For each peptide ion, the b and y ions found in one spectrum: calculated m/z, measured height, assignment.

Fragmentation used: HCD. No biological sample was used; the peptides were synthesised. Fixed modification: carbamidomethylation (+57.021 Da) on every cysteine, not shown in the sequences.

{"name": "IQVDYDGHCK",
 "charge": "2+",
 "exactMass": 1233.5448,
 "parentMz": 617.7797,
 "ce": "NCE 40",
 "mz": [147.113,242.150,307.143,341.218,390.161,444.202,447.674,501.224,616.251,779.314,894.341,993.409,1121.468],
 "intensity": [12,91,100,2,5,34,2,70,28,42,45,46,2],
 "annotation": ["y1","b2","y2","b3","y6++","y3","y7++","y4","y5","y6","y7","y8","y9"]}

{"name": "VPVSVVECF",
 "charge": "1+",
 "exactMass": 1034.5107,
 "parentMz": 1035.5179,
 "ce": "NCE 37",
 "mz": [166.086,197.128,296.197,326.117,383.229,455.159,482.297,581.366,710.408,870.439],
 "intensity": [6,100,24,26,94,1,34,5,2,1],
 "annotation": ["y1","b2","b3","y2","b4","y3","b5","b6","b7","b8"]}

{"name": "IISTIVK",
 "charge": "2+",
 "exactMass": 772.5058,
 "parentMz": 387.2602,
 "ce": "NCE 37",
 "mz": [147.113,227.175,246.181,274.176,314.207,359.265,415.255,460.313,547.345,660.429],
 "intensity": [70,14,100,4,4,22,6,10,56,20],
 "annotation": ["y1","b2","y2","y5++","b3","y3","b4","y4","y5","y6"]}

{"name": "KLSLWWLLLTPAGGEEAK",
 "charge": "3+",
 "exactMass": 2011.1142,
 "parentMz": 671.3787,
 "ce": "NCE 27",
 "mz": [147.113,218.150,242.186,329.218,379.688,407.734,430.211,442.302,464.276,520.818,533.257,577.360,590.278,599.838,627.884,628.382,661.315,758.368,814.461,842.459,859.416,885.975,927.545,972.500,1040.629,1085.584,1153.713,1254.761],
 "intensity": [9,4,2,2,74,2,19,3,5,6,2,3,10,2,17,18,10,100,11,4,24,3,18,9,23,3,11,9],
 "annotation": ["y1","y2","b2","b3","y8++","b6++","y9++","b4","b7++","b8++","y5","b9++","y6","y12++","b10++","b5","y7","y8","b6","y15++","y9","y16++","b7","y10","b8","y11","b9","b10"]}